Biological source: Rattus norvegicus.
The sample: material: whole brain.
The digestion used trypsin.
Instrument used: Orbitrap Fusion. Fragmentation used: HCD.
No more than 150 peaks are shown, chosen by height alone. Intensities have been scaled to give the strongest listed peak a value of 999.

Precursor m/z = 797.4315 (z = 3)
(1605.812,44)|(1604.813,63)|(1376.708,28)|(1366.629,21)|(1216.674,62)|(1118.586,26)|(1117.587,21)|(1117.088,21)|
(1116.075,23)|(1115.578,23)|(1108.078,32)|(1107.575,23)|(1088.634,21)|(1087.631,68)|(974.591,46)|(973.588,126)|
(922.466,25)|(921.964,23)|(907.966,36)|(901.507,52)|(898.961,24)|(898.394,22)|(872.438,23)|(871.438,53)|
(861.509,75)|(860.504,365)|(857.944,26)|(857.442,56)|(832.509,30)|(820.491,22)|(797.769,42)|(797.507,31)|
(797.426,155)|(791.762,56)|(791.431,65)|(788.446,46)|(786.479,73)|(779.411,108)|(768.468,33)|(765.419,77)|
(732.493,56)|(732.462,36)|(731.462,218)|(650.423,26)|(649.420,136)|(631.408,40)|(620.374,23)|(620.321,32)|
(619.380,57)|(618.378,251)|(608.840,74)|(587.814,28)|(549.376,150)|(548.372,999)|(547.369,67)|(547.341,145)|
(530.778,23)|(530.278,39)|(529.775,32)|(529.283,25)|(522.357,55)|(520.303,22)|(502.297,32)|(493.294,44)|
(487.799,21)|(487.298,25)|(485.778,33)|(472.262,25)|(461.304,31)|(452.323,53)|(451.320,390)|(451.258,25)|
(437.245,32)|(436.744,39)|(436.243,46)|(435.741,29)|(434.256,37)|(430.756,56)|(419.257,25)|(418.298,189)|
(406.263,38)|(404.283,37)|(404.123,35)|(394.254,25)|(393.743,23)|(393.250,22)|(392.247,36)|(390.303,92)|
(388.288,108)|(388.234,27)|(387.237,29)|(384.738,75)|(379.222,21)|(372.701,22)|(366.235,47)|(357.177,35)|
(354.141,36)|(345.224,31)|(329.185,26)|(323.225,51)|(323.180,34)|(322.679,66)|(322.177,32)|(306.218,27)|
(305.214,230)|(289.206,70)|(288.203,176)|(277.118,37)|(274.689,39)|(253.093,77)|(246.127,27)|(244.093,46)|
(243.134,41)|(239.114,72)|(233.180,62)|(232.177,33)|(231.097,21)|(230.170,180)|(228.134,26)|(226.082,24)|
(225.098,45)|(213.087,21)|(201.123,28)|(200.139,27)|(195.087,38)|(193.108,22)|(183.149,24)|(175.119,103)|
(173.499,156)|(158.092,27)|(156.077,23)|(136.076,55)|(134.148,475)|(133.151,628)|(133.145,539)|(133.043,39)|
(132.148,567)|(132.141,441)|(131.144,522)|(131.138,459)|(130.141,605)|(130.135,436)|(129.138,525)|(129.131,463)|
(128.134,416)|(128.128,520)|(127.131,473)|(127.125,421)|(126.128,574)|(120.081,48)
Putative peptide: [TMTpro]-LEALELNEC[Carbamidomethyl]IDHTPK[TMTpro], almost certain, 99%
Theoretical neutral mass: 2389.2808 Da | Matched intensity: 79% | Cleavages seen: 14 of 14 | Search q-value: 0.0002 | Protein match: Glutathione S-transferase omega-1 (Gsto1, Q9Z339) | Protein's organism: Rattus norvegicus | Measured neutral mass: 2389.273 Da | Order not shown by the fragments: none
Peak labels: y_1 451.32, y_2 548.37, y_2 2+ 274.69, y_3 649.42, y_4 786.48, y_4 2+ 393.74, y_5 901.51, y_5 2+ 451.26, y_7 2+ 587.81, b_1 418.30, b_2 547.34, b_3 618.38, b_4 731.46, b_5 860.50, b_6 973.59, b_7 1087.63, b_8 1216.67, b_9 1376.71, b_11 1604.81, b_12 2+ 871.44, b_13 2+ 921.96, y_3-H2O 631.41, y_4-H2O 768.47, y_4-H2O 2+ 384.74, a_1 390.30, a_5 832.51, p-H2O 3+ 791.43, internal-LN-CO 200.14, internal-DH-CO 225.10, internal-NE-H2O 226.08, internal-LN 228.13, internal-HT 239.11, internal-LE 243.13, internal-NE 244.09, internal-DH 253.09, internal-DHT 354.14, internal-ELN 357.18, internal-NEC[Carbamidomethyl] 404.12, imm(C(cam)) 133.04, tag ion 305.21, tag reporter 126.13, tag reporter 127.13, tag reporter 127.13, tag reporter 128.13, tag reporter 128.13, tag reporter 129.13, tag reporter 129.14, tag reporter 130.14, tag reporter 130.14, tag reporter 131.14, tag reporter 131.14, tag reporter 132.14, tag reporter 132.15, tag reporter 133.15, tag reporter 133.15, tag reporter 134.15, tag ion 13C 306.22, y_1 13C 452.32, y_2 13C 549.38, b_3 13C 619.38, y_3 13C 650.42, b_4 13C 732.46, p-H2O 3+ 13C 791.76, b_5 13C 861.51, b_13 2+ 13C 922.47, b_6 13C 974.59, b_7 13C 1088.63, b_11 13C 1605.81